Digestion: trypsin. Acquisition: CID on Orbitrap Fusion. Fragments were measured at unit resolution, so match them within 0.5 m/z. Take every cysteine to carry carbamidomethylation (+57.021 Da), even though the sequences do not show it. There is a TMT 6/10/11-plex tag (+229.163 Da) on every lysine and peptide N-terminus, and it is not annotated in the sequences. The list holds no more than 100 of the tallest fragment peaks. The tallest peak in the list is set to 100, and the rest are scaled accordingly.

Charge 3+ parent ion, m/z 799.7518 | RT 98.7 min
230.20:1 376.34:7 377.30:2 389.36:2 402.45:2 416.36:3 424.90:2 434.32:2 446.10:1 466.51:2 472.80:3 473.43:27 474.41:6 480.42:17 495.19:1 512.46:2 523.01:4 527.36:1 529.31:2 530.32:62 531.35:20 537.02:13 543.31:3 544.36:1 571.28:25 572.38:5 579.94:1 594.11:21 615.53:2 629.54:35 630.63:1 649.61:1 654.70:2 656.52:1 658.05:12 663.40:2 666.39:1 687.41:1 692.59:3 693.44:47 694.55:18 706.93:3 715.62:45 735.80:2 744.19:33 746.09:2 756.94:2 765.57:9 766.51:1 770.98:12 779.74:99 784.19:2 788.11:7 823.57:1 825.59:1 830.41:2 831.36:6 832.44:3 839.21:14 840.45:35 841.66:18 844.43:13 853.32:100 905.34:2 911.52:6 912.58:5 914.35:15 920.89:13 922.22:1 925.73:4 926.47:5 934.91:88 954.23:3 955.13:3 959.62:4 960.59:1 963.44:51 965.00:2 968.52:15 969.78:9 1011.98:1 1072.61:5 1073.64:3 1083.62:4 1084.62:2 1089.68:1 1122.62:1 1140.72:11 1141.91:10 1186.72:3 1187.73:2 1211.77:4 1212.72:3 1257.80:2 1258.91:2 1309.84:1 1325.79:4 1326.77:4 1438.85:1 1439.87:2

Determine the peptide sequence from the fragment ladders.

At charge 3+, a precursor m/z of 799.7518 gives a neutral mass of 2396.234 Da.

y series, reading in from the C-terminus, initial value water plus a proton (19.018):
y1 376.34: +357.32 = K(+229.16)
y2 473.43: +97.09 = P
y3 530.32: +56.89 = G
y4 693.44: +163.12 = Y
y5 840.45: +147.01 = F
y6 911.52: +71.07 = A
y7 968.52: +57.00 = G
y8 1083.62: +115.10 = D
y9 1140.72: +57.10 = G
y11 1325.79: +185.07 = a mass that would fit A + N, or G + Q
Last y ion to whole peptide (MH+): 1071.45 = an unread stretch

b series (read from the N-terminus; start 1.007, a proton):
b? 571.28: +570.27 = an unread stretch
b? 831.36: +260.08 = a mass that would fit E + M, or F + L/I, or L/I + M(+15.99), or P + Y
b? 959.62: +128.26 = Q
b? 1072.61: +112.99 = L/I
b? 1186.72: +114.11 = N

Across the two ladders, b 1186.72 to the complement of y 1140.72: 70.81 = A

From these steps alone: <gap 570.27><gap 260.08>QLNAGDGAFYGPK. Mass does not tell L from I, so L stands for either.

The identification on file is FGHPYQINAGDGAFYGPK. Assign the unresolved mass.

570.27 Da is [TMT6plex]-FGH, whose residues add up to 570.312.
260.08 Da is PY, whose residues add up to 260.116.
The peptide's calculated mass is 2396.232 Da.

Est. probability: 99%
Peak identities:
376.34 y1
473.43 y2
474.41 y2 iso1
480.42 b6^2
530.32 y3
531.35 y3 iso1
537.02 b7^2
543.31 a3
571.28 b3
572.38 b3 iso1
594.11 b8^2
629.54 b9^2
658.05 b10^2
693.44 y4
694.55 y4 iso1
715.62 b11^2
744.19 b12^2
779.74 b13^2
831.36 b5
832.44 b5 iso1
840.45 y5
853.32 b14^2
911.52 y6
914.35 y15^2
934.91 b15^2
959.62 b6
960.59 b6 iso1
963.44 b16^2
968.52 y7
1072.61 b7
1073.64 b7 iso1
1083.62 y8
1084.62 y8 iso1
1140.72 y9
1141.91 y9 iso1
1186.72 b8
1187.73 b8 iso1
1325.79 y11
1326.77 y11 iso1